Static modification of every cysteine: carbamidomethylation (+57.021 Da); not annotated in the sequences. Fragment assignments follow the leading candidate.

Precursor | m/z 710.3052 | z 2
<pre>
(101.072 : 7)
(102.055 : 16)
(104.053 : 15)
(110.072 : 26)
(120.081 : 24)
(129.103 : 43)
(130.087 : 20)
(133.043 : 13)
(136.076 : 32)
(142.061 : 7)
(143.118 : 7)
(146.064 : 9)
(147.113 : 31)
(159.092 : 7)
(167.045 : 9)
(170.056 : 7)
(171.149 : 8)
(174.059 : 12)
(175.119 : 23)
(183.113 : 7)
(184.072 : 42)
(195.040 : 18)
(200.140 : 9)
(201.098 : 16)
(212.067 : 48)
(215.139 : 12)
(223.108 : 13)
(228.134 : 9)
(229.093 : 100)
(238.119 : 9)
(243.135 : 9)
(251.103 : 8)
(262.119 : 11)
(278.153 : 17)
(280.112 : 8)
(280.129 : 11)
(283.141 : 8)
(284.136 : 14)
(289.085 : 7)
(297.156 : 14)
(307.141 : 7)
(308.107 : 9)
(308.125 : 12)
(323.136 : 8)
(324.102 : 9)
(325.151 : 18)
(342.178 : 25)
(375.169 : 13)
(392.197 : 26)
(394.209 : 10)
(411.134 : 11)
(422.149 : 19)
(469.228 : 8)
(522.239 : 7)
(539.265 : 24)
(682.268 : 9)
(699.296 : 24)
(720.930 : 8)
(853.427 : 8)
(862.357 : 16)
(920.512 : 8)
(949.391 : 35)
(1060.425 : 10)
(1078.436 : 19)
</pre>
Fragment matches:
147.11: y1 +K
278.15: y2 +M
392.20: y3 +N
539.27: y4 +F
699.30: y5 +C
862.36: y6 +Y
949.39: y7 +S
1078.44: y8 +E
229.09: b2 +NN
342.18: b3 +L
129.10: y1-H2O
130.09: y1-NH3
375.17: y3-NH3
522.24: y4-NH3
682.27: y5-NH3
1060.43: y8-H2O
212.07: b2-NH3
325.15: b3-NH3
201.10: a2
200.14: NL-CO internal
215.14: LE-CO internal
223.11: SY-CO internal
228.13: NL internal
243.14: LE internal
251.10: SY internal
262.12: FN internal
280.11: CF-CO internal
308.11: CF internal
324.10: YC internal
411.13: SYC internal
422.15: CFN internal
102.06: E immonium
104.05: M immonium
120.08: F immonium
133.04: C(cam) immonium
136.08: Y immonium
Likeliest peptide: NNLESYCFNMK
Match confidence: high, 99%
PTMs: only the fixed ones; Precursor mass error: -0.0 ppm; Backbone bonds with an ion: 9 of 10; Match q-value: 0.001; Measured neutral mass: 1418.596 Da

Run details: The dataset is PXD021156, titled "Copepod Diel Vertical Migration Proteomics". Conditions of this sample: organism: Pleuromamma xiphias; material: whole body (single copepod); setting: open ocean, subtropical Atlantic, plankton tow. Digestion was done with trypsin. Acquired on Q Exactive with HCD.